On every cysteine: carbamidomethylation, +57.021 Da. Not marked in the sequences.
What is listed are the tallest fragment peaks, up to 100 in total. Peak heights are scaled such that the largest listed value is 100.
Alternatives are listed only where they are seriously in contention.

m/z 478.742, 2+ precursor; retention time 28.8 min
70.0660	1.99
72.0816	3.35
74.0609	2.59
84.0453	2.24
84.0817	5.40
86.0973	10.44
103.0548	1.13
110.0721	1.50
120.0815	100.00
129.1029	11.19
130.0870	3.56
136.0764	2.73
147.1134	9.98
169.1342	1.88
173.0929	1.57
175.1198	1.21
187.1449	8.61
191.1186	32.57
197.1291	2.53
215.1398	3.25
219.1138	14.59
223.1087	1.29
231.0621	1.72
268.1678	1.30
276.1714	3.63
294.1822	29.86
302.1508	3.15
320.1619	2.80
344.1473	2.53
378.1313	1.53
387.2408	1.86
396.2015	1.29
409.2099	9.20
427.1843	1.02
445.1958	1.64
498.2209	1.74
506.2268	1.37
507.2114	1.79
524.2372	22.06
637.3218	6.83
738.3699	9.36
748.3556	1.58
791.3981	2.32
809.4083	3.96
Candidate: FATLN[Deamidated]DFK, 0.99
Elemental formula: C45H65N9O14
Theoretical neutral mass: 955.4651 Da
Explained intensity: 93%
Cleavages seen: 7 of 7
Observed mass: 955.469 Da
Stretches of unproven order: none
Marked peaks: 120.0815 imm F, 191.1186 a2, 294.1822 y2, 524.2372 y4, 219.1138 b2, 129.1029 y1-H2O, 86.0973 imm L/I, 147.1134 y1, 738.3699 y6, 409.2099 y3, 187.1449 internal TL-CO, 637.3218 y5, 84.0817 imm K-NH3, 809.4083 y7, 276.1714 y2-H2O, 130.0870 y1-NH3, 215.1398 internal TL, 302.1508 b3-H2O, 320.1619 b3, 74.0609 imm T, 344.1473 internal LN[Deamidated]D, 197.1291 internal TL-H2O, 791.3981 y7-H2O, 507.2114 y4-NH3, 231.0621 internal N[Deamidated]D, 445.1958 internal TLN[Deamidated]D, 173.0929 internal AT, 378.1313 internal N[Deamidated]DF, 506.2268 y4-H2O, 396.2015 y7-H2O^2+

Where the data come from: Sample from Ursus arctos arctos. Recorded for this sample: material: blood plasma (EDTA); extract: 50K MWCO filter permeate. Digestion: trypsin. Instrument used: Q Exactive HF. Fragmentation used: HCD.